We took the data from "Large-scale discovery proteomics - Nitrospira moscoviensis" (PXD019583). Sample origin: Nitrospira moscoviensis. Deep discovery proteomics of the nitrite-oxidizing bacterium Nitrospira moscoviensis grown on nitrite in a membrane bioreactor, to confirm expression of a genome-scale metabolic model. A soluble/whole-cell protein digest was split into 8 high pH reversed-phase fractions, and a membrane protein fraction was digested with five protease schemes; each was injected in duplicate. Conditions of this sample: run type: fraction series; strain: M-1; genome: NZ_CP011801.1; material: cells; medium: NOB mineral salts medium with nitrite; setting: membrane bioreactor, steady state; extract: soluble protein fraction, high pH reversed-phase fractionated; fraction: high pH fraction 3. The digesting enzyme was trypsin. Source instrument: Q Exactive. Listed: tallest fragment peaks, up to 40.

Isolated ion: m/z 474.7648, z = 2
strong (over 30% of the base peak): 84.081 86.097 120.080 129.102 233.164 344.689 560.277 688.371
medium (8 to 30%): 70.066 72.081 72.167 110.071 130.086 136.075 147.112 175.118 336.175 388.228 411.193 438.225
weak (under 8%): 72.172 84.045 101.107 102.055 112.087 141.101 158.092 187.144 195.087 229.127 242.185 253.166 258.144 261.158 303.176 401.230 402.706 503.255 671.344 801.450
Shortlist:
1. FIKGDNVR: confident, 99%
Modifications: none
Molecular formula: C42H69N13O12
Theoretical neutral mass: 947.5189 Da
Matched intensity: 66%
Bond coverage: 6 of 7
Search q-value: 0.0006
Organism: Nitrospira moscoviensis
Order taken from the database: N6-V7
Explained peaks: 72.081: Imm-V; 84.081: Imm-K-17; 86.097: Imm-L/I; 101.107: Imm-K; 112.087: Imm-R-17; 120.080: Imm-F; 158.092: y1-17; 175.118: y1; 233.164: a2; 242.185: int IK; 261.158: b2; 336.175: y6-17^2; 344.689: y6^2; 388.228: y3; 401.230: y7^2; 503.255: y4; 560.277: y5; 671.344: y6-17; 688.371: y6; 801.450: y7